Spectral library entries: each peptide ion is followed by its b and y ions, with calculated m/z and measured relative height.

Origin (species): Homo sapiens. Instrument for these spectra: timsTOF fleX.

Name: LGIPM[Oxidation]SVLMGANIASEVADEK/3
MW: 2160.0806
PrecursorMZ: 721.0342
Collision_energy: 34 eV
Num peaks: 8
777.362 204 y7
848.400 592 y8
939.453 906 y18^2
958.510 370 b9
961.484 185 y9
1015.531 999 b10
1075.527 796 y10
1086.569 444 b11

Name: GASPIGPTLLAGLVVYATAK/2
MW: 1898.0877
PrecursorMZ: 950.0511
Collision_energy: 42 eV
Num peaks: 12
553.298 80 y5
794.441 408 b9
864.519 280 y8
907.525 88 b10
921.540 887 y9
978.562 999 b11
992.578 959 y10
1035.583 320 b12
1105.662 400 y11
1148.667 591 b13
1218.746 392 y12
1247.736 440 b14

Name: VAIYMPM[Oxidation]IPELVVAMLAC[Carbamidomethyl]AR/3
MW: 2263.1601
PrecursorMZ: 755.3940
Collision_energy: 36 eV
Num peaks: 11
721.348 219 y6
792.385 343 y7
843.941 484 y15^2
891.454 999 y8
909.461 531 y16^2
935.473 578 b8
990.522 187 y9
1047.535 390 y18^2
1103.606 625 y10
1161.568 906 b10
1274.652 156 b11

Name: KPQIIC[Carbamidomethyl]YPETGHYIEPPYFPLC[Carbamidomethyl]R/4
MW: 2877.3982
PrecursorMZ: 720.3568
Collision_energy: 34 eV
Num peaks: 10
448.234 999 y3
855.418 369 y6
903.476 869 b7
915.448 586 b15^2
952.471 250 y7
963.975 706 b16^2
988.472 500 y16^2
1000.528 109 b8
1094.033 727 b18^2
1129.571 271 b9

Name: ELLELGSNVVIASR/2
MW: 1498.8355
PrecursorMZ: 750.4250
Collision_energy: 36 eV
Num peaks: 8
845.484 172 y8
856.441 172 b8
902.505 723 y9
955.509 775 b9
1015.589 896 y10
1054.578 568 b10
1144.632 758 y11
1167.662 999 b11

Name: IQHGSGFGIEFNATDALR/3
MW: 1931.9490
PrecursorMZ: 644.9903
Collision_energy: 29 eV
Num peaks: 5
784.374 670 b8
897.458 266 b9
907.463 436 y8
1026.500 999 b10
1036.506 733 y9

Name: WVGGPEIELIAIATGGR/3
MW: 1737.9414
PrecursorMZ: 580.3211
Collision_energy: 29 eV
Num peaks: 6
868.420 999 b8
871.536 739 y9
981.504 543 b9
1000.579 890 y10
1094.588 348 b10
1165.625 521 b11

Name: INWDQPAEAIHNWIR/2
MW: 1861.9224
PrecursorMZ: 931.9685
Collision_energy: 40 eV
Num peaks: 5
909.505 250 y7
954.432 522 b8
1038.548 477 y8
1138.553 227 b10
1206.638 999 y10

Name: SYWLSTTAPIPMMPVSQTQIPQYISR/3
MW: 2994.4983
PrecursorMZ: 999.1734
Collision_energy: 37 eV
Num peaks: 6
763.410 316 y6
839.393 519 b7
910.430 531 b8
1043.545 999 y18^2
1079.063 126 y19^2
1217.620 632 b11